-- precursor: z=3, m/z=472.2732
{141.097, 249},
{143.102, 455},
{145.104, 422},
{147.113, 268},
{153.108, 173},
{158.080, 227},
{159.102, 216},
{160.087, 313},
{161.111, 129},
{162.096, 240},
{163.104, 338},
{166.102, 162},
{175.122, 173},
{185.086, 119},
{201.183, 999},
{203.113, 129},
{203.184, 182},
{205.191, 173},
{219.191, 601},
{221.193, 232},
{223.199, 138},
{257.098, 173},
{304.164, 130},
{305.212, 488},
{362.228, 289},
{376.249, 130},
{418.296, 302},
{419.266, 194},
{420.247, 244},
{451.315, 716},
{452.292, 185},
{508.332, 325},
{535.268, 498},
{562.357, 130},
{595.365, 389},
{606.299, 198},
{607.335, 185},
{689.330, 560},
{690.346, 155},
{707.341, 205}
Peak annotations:
451.315  y1 +K[+304.2054]
508.332  y2 +G
595.365  y3 +S
420.247  b1 +[+304.2054]-D
535.268  b2 +D
606.299  b3 +A
707.341  b4 +T
689.330  b4-H2O
305.212  cleaved tag
Top hit: [+304.2054]-DDATLSGK[+304.2054] (confidence 0.99)
Chemical formula: C46[13C]14H103N15[15N]2O21; Theoretical neutral mass: 1413.7925 Da; Cleavages seen: 7 of 7; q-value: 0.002

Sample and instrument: Source organism: Homo sapiens. Sample conditions: strain: Calu-3; material: cells. Proteins were proteolysed with trypsin. The measurements were made on TripleTOF 5600.